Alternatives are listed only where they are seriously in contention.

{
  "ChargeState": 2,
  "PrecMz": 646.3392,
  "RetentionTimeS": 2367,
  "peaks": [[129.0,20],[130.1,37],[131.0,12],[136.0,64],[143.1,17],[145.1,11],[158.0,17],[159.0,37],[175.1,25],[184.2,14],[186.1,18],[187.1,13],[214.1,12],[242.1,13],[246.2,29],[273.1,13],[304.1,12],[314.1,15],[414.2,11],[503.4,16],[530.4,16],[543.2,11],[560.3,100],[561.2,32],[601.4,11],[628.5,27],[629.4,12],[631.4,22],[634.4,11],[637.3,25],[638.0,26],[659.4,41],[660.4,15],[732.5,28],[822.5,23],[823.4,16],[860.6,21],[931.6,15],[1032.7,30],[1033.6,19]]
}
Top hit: QMTAQTTLLER
Certainty: almost certain, 99%
Runners-up: none found
Mods: none; Molecular formula: C53H94N16O19S; Monoisotopic mass: 1290.6602 Da; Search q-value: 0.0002; Taxon: Trypanosoma brucei; Stretches of unproven order: Q1-M2
Interpreted peaks:
  175.1 y1
  242.1 b2-H2O
  304.1 y2
  414.2 b4-H2O
  530.4 y4
  543.2 b5-NH3
  560.3 b5
  561.2 b5 M+1
  631.4 y5
  637.3 prec-H2O++
  732.5 y6
  860.6 y7
  931.6 y8
  1032.7 y9
  1033.6 y9 M+1

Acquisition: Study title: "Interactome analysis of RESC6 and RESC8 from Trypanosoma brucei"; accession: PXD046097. Taxon: Trypanosoma brucei. Conditions of this sample: strain: procyclic form 29-13; material: mitochondrial extract; extract: streptavidin pulldown of biotinylated proteins; genotype: RESC6-TurboID, RESC14 RNAi. The proteins underwent trypsin digestion. The measurements used Orbitrap Fusion Lumos as the mass spectrometer and HCD for fragmentation. Fragment m/z values are accurate only to about 0.5.